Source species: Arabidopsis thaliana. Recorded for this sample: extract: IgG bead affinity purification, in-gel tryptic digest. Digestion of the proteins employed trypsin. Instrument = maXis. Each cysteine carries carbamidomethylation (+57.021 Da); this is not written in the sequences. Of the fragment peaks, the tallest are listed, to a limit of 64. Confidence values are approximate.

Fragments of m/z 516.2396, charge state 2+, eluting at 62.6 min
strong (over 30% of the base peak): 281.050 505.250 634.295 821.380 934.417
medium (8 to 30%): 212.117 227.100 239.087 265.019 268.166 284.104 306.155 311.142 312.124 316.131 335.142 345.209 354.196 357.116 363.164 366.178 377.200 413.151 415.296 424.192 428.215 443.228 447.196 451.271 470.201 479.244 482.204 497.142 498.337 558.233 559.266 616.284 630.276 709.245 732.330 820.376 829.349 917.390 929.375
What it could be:
* PNWEQAMR (99%)
PTMs: none; Explained intensity: 33%; Bond coverage: 6 of 7; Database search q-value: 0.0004; Measured neutral mass: 1030.465 Da
Assignments: y2 = 306.155, y3 = 377.200, y4 = 505.250, y5 = 634.295, y6 = 820.376, y7 = 934.417, y5-18 = 616.284, y7-17 = 917.390